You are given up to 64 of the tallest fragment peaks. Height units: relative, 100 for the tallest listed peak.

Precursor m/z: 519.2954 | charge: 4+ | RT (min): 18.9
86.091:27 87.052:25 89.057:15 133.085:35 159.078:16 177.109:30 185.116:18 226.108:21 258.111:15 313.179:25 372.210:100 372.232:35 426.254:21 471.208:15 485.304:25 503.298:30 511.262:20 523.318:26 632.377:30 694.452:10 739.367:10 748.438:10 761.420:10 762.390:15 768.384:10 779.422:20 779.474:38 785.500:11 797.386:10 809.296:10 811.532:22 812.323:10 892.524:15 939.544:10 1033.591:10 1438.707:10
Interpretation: IAQLPLTGSTSIIFFLPQK, highly likely, 90%
PTMs: none | Calculated mass: 2073.1874 Da | Precursor error: -16.8 ppm | Matched intensity: 32% | Bond coverage: 9 of 18 | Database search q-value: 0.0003 | From protein: Pigment epithelium-derived factor (SERPINF1, Q95121) | Species: Bos taurus | Neutral mass: 2073.152 Da
Peak identities: 372.23 (y_3), 503.30 (y_8^2), 632.38 (y_5), 523.32 (b_5), 313.18 (b_3), 485.30 (y_4), 426.25 (b_4), 779.42 (y_6), 762.39 (y_6-NH3), 892.52 (y_7)

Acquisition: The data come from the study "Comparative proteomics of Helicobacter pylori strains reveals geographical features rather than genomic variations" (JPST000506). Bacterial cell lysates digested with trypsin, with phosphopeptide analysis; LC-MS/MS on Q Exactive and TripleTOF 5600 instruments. Experimental condition: organism: Helicobacter pylori. The digesting enzyme was trypsin.